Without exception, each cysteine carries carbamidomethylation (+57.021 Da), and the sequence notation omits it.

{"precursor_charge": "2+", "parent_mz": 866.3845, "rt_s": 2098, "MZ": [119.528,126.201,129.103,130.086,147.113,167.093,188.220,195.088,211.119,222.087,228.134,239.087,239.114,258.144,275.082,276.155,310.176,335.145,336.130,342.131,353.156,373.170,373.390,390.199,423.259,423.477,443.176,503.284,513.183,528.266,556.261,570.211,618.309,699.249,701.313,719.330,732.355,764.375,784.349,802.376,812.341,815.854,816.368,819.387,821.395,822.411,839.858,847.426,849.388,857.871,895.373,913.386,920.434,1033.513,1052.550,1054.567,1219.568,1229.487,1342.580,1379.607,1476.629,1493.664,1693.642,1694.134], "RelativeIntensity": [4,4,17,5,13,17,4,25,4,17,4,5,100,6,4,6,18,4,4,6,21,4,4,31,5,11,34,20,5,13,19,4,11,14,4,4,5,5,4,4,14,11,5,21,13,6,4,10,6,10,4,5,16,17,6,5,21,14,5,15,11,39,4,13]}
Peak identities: y_1 (147.113), y_2 (276.155), y_3 (390.199), y_4 (503.284), y_5 (618.309), y_6 (732.355), y_7 (819.387), y_8 (920.434), y_9 (1033.513), y_11 (1219.568), y_12 (1379.607), y_13 (1493.664), y_14 2+ (815.854), b_2 (239.114), b_3 (353.156), b_4 (513.183), b_5 (570.211), b_6 (699.249), b_7 (812.341), b_8 (913.386), b_11 (1229.487), b_12 (1342.580), y_1-H2O (129.103), y_1-NH3 (130.086), y_2-H2O (258.144), y_3-NH3 (373.170), y_13-NH3 (1476.629), b_3-H2O (335.145), b_3-NH3 (336.130), b_8-H2O (895.373), a_2 (211.119), parent-NH3 2+ (857.871), int IN (228.134), int NC (275.082)
Proposed peptide: THNCGELTSNDINEK (prob. 99%)
Formula: C68H110N22O29S
Calculated monoisotopic mass: 1730.7530 Da
Explained intensity: 63%
Backbone bonds with an ion: 14 of 14
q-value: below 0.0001
Organism: Drosophila melanogaster
Residues whose order the peaks leave open: none

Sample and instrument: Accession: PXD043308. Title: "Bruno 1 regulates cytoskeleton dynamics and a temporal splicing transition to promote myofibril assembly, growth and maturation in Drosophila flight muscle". Origin (species): Drosophila melanogaster. Sample conditions: material: flight muscle. For digestion, trypsin was used. Instrument: Q Exactive HF (fragmentation by HCD).